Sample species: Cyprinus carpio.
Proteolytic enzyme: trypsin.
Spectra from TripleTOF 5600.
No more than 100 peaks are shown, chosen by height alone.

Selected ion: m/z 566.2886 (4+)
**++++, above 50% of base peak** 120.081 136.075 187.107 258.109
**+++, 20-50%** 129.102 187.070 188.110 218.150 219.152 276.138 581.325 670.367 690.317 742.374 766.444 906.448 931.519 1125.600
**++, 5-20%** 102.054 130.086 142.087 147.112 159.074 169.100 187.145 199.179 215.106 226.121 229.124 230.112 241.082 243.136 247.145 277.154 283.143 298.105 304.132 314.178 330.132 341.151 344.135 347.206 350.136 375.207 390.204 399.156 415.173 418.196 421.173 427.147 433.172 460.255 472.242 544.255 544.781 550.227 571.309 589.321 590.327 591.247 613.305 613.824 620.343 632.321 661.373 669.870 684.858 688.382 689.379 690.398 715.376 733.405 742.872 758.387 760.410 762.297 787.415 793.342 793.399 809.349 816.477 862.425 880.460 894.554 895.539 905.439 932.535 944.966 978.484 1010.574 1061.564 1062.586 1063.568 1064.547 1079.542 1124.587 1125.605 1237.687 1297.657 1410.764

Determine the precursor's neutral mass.
2261.125 Da = 4 × (m/z − 1.00728).

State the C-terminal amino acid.
Lysine, symbol K.

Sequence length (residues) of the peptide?
Its length is 20 residues.

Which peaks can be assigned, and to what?
102.054 immonium E, 120.081 immonium F, 129.102 y1-H2O, 130.086 y1-NH3, 136.075 immonium Y, 147.112 y1, 219.152 a2, 247.145 b2, 347.206 a3, 350.136 internal GEY, 375.207 b3, 421.173 internal GEYA, 472.242 internal LDDK, 581.325 y5, 669.870 y12++, 690.317 b6, 766.444 y7, 894.554 y8, 906.448 b16-NH3++, 1124.587 y10, 1237.687 y11

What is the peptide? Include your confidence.
1) VFQEGEYATLDDKGKFSSLK: 99%

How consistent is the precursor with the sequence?
theoretical_mz=566.2877; error=+1.6 ppm.

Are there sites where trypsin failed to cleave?
It contains 2, located after K13 and K15.

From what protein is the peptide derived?
Epidermal differentiation-specific protein-like (LOC122140454, A0A9Q9XE92), residues 59 to 78; number of other genes with the same peptide: 1.

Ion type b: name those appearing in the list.
b2, b3 and b6.